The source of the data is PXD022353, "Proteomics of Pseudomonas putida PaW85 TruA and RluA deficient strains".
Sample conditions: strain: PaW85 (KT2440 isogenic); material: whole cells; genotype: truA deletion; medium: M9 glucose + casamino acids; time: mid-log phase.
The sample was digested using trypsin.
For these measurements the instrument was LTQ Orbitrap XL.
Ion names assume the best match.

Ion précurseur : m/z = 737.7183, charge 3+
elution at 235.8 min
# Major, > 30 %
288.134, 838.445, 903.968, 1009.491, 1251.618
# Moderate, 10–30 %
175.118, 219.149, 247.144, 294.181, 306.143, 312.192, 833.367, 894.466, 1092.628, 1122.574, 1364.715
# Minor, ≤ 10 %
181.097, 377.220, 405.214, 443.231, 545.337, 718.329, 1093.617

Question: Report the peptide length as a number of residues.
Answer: The peptide is 19 residues long.

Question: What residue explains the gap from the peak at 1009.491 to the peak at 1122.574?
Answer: The distance between the peaks is 113.083, which fits the residue mass of leucine or isoleucine (L/I), 113.084.

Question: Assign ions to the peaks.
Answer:
y1	175.118
y4	545.337
y7	894.466
y8	1009.491
y9	1122.574
y10	1251.618
y14++	838.445
y15++	903.968
b3	306.143
b4	405.214
b3-H2O	288.134
a4	377.220
FV-CO internal	219.149
FV internal	247.144
PTL-H2O internal	294.181
PTL internal	312.192
MPTL internal	443.231

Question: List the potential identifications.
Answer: GTFVMPTLIELDSFDELKR
Posterior probability: 0.99

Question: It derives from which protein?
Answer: Bifunctional protein PutA (putA, Q88D80), residues 994 to 1012.

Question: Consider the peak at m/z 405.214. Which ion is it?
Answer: That's b4 at m/z 405.214, in other words the first 4 residues (GTFV), charge 1+.